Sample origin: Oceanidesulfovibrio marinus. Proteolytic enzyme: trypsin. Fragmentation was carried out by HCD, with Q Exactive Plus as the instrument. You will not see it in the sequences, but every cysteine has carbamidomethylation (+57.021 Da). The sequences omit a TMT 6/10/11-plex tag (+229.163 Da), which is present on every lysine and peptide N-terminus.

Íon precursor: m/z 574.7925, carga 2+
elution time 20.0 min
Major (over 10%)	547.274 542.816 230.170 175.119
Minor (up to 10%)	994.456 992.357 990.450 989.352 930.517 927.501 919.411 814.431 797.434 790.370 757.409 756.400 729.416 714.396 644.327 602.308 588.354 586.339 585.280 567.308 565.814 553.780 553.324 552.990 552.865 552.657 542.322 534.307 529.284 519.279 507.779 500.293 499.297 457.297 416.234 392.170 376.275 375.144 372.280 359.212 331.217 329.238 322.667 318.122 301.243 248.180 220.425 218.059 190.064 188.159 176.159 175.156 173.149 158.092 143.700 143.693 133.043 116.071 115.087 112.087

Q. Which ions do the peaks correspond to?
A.
| m/z | ion |
|---|---|
| 175.119 | y1 +R |
| 392.170 | y3 +GC |
| 602.308 | y5 +PI |
| 790.370 | y7 +GM |
| 359.212 | b1 +E |
| 416.234 | b2 +G |
| 547.274 | b3 +M |
| 644.327 | b4 +P |
| 757.409 | b5 +I |
| 814.431 | b6 +G |
| 158.092 | y1-17 |
| 318.122 | y2-17 |
| 375.144 | y3-17 |
| 585.280 | y5-17 |
| 331.217 | a1 |
| 519.279 | a3 |
| 729.416 | a5 |
| 112.087 | immonium R-17 |
| 133.043 | immonium C(cam) |
| 230.170 | intact tag |

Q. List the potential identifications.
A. EGMPIGCR (secure, 99%)

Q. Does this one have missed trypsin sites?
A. None.

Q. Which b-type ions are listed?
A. b1, b2, b3, b4, b5 and b6.